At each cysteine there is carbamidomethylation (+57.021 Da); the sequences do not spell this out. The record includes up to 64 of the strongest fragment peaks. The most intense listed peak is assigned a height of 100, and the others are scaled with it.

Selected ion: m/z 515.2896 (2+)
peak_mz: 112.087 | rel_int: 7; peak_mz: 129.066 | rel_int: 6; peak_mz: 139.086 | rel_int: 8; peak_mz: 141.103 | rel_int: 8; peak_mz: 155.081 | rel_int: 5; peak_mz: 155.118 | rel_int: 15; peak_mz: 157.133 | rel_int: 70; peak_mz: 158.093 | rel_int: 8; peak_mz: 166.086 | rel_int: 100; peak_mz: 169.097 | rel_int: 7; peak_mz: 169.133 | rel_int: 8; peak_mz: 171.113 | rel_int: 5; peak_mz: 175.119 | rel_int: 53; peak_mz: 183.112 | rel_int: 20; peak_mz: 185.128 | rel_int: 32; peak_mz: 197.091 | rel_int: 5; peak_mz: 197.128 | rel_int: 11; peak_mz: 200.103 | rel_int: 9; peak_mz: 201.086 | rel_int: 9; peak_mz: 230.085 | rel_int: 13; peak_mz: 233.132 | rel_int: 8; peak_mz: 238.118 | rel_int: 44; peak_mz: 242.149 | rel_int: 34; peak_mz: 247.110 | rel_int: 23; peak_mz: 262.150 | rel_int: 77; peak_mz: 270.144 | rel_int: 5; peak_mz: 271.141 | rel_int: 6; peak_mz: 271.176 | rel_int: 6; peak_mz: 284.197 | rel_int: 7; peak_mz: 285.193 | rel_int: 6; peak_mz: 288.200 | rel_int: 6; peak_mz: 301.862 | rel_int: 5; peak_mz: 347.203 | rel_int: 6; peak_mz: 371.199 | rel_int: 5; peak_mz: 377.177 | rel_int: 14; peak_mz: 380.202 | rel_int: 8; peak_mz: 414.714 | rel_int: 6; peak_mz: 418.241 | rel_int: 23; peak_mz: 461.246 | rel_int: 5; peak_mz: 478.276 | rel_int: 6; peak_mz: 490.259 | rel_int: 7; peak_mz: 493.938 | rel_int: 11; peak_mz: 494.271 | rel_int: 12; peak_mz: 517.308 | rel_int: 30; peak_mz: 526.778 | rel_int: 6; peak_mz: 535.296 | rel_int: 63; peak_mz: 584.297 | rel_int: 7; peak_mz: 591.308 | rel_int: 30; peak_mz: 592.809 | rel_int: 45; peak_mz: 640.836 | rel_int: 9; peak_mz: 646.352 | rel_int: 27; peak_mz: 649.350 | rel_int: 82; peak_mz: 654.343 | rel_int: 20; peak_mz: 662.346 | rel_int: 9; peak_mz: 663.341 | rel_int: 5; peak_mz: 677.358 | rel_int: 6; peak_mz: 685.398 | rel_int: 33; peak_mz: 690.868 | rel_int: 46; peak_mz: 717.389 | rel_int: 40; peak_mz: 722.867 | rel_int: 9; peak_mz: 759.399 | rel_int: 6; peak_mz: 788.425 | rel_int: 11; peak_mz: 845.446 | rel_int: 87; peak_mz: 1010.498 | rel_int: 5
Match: ALGAAEVAATR
Chance of being right: 99%
Modified residues: none
Formula: C43H76N14O15
Monoisotopic mass: 1028.5615 Da
Precursor error: +3.1 ppm
Intensity explained: 34%
Backbone bonds with an ion: 8 of 10
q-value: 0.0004
Neutral mass: 1028.565 Da
Order not fixed by the main ion series: A1-L2, A9-T10
What each peak is: 112.087 -> immonium R-NH3 | 157.133 -> a2+ | 158.093 -> y1-NH3+ | 175.119 -> y1+ | 185.128 -> b2+ | 200.103 -> GAA internal | 242.149 -> b3+ | 347.203 -> y3+ | 414.714 -> y9-NH3++ | 418.241 -> y4+ | 517.308 -> y5+ | 646.352 -> y6+ | 717.389 -> y7+ | 788.425 -> y8+ | 845.446 -> y9+

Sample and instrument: Peptides were generated by digestion with trypsin. The spectra come from Q Exactive, and fragmentation was by HCD.